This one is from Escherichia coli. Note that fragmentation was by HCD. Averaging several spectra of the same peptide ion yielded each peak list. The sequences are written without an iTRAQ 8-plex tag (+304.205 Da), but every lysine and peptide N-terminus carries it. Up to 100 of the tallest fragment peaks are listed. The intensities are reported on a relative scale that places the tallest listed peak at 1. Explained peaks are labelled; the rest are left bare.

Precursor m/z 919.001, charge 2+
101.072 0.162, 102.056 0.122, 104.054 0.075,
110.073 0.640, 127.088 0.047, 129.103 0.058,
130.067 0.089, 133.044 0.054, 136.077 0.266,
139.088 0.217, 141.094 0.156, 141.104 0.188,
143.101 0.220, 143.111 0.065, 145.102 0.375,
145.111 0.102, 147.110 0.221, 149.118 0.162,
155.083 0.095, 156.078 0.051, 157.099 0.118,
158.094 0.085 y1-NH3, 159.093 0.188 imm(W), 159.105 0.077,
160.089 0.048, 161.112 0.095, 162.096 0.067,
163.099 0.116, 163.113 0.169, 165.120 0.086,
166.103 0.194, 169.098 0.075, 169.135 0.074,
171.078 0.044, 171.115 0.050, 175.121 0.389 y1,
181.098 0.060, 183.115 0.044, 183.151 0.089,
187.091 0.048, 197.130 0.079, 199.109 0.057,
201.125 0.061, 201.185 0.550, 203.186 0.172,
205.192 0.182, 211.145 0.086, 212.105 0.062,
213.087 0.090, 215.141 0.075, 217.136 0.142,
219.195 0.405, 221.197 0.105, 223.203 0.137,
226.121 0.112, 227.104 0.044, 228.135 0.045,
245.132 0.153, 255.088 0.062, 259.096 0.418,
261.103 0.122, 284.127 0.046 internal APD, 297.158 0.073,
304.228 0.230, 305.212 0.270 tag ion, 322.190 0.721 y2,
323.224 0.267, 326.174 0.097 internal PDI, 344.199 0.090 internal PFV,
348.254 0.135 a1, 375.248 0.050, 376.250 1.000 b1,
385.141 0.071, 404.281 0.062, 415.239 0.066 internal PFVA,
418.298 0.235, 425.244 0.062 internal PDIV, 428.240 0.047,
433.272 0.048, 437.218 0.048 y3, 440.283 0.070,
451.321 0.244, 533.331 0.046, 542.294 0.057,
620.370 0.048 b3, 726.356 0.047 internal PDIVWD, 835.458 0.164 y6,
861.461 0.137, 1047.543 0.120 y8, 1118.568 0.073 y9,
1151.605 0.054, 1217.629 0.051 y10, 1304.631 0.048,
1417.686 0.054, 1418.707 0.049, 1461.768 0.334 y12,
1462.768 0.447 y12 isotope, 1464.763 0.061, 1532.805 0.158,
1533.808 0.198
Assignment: APFVAPDIVWDFR - 99%
Modified residues: only the fixed ones
Molecular formula: C82[13C]7H129N20[15N]O21
Calculated mass: 1835.9877 Da
Share of listed intensity explained: 30%
Bond coverage: 8 of 12
Order not shown by the fragments: P2-F3, P6-D7, I8-W10